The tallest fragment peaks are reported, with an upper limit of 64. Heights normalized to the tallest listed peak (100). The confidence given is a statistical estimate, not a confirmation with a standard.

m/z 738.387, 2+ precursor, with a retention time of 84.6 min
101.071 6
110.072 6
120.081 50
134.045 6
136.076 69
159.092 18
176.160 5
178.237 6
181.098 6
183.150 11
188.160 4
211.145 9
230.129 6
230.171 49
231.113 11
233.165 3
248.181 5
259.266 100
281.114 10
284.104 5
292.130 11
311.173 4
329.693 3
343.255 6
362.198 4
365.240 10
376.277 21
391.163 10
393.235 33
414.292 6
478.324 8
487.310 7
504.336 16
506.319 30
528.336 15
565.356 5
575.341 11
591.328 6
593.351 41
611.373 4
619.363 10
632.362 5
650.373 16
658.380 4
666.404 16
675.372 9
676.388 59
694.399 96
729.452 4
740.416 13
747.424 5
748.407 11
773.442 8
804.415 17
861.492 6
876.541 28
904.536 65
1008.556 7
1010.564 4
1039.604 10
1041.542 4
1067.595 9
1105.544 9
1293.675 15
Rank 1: [+229.1629]-YLSTPLYQFD - 99%
Chemical formula: C68[13C]4H103N12[15N]O20; Bonds covered: 8 of 9; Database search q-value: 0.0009; Protein: Cysteine synthase (cysK, P37887); Location: 299-308
Annotation:
694.399,b4
136.076,Y immonium
904.536,b6
676.388,b4-H2O
120.081,F immonium
230.171,tag ion
593.351,b3
393.235,b1
506.319,b2
876.541,a6
666.404,a4
292.130,int. YQ
183.150,int. PL-CO
575.341,b3-H2O
365.240,a1
1039.604,a7
391.163,y3-H2O
281.114,y2
1067.595,b7
211.145,int. PL
773.442,b5-H2O
478.324,a2
134.045,y1
101.071,Q immonium
565.356,a3

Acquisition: Sample: Bacillus subtilis PY79. Sample details: strain: PY79; material: mature spores; extract: high pH reversed-phase peptide fraction; fraction: 4. Proteolysis was carried out with trypsin. The instrument used was Orbitrap Fusion.